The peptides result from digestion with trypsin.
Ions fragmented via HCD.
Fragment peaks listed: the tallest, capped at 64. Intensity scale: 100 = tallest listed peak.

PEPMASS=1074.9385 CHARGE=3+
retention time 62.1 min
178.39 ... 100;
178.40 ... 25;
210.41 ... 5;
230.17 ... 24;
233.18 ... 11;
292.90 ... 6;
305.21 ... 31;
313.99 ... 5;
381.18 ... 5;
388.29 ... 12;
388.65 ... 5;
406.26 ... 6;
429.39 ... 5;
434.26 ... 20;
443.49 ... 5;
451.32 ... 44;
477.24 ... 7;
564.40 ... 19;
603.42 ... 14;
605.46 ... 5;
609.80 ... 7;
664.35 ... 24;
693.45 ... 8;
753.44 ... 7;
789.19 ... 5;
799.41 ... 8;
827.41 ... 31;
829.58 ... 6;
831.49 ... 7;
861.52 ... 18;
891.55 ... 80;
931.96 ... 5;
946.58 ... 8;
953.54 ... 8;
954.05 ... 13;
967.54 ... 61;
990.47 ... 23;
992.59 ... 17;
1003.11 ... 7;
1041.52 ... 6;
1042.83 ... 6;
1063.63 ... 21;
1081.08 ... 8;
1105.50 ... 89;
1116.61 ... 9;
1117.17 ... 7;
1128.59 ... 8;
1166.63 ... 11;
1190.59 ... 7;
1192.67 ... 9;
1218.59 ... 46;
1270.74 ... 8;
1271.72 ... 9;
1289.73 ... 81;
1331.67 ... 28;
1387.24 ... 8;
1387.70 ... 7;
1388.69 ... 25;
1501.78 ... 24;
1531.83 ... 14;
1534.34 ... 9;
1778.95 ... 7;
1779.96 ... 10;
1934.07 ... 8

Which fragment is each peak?
1105.50	b6
1289.73	y9
891.55	y5
967.54	b11^2
1218.59	b7
451.32	y1
827.41	b4
305.21	tag ion
1331.67	b8
1388.69	b9
664.35	b3
1501.78	b10
990.47	b5
1063.63	y7
434.26	b1
564.40	y2
861.52	y10^2
992.59	y6
603.42	int GIK[+304.2071]
1166.63	b15^2
1271.72	y9-18
1192.67	y8
1934.07	b11
693.45	y3
946.58	y12^2
799.41	a4
1117.17	y15^2
1003.11	y13^2
1190.59	a7
406.26	a1

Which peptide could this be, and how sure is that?
[+304.2071]-ETEYYDILGIK[+304.2071]PEATPTEIK[+304.2071]
Confidence: 99%

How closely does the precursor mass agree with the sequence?
The expected m/z is 1074.9370, making the error +1.4 ppm.

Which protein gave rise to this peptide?
Protein CAJ1 (CAJ1, P39101), residues 4 to 23.